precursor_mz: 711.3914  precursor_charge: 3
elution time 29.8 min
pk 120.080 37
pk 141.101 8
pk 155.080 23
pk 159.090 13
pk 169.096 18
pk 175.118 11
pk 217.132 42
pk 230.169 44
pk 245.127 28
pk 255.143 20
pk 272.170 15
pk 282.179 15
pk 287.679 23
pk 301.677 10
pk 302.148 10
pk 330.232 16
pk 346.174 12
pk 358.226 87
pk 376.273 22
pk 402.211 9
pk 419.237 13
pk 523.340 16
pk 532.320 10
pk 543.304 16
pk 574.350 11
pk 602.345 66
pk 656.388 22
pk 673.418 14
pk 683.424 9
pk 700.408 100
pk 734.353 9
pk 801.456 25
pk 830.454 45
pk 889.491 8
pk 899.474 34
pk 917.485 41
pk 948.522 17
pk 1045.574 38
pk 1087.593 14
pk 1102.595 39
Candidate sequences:
- (tmt)-QPFVESLGPFTPAIFPR, probability 99%
Modified residues: a TMT 6/10/11-plex tag on the N-terminus | Molecular formula: C100[13C]4H155N22[15N]O25 | Precursor mass error: -6.8 ppm | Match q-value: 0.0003 | Observed mass: 2131.152 Da
Ions assigned:
pk 120.080 37 (F immonium)
pk 141.101 8 (PA-CO internal)
pk 155.080 23 (GP internal)
pk 159.090 13 (unknown)
pk 169.096 18 (PA internal)
pk 175.118 11 (y_1+)
pk 217.132 42 (PF-CO internal)
pk 230.169 44 (cleaved tag)
pk 245.127 28 (PF internal)
pk 255.143 20 (y_2-NH3+)
pk 272.170 15 (y_2+)
pk 282.179 15 (PAI internal)
pk 287.679 23 (unknown)
pk 301.677 10 (unknown)
pk 302.148 10 (GPF internal)
pk 330.232 16 (a_1+)
pk 346.174 12 (PFT internal)
pk 358.226 87 (b_1+)
pk 376.273 22 (unknown)
pk 402.211 9 (y_3-NH3+)
pk 419.237 13 (y_3+)
pk 523.340 16 (unknown)
pk 532.320 10 (y_4+)
pk 543.304 16 (unknown)
pk 574.350 11 (a_3+)
pk 602.345 66 (b_3+)
pk 656.388 22 (unknown)
pk 673.418 14 (unknown)
pk 683.424 9 (unknown)
pk 700.408 100 (y_6+)
pk 734.353 9 (unknown)
pk 801.456 25 (y_7+)
pk 830.454 45 (b_5+)
pk 889.491 8 (a_6+)
pk 899.474 34 (b_6-H2O+)
pk 917.485 41 (b_6+)
pk 948.522 17 (y_8+)
pk 1045.574 38 (y_9+)
pk 1087.593 14 (b_8+)
pk 1102.595 39 (y_10+)

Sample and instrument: Protein cleavage by trypsin. Fragmented by HCD.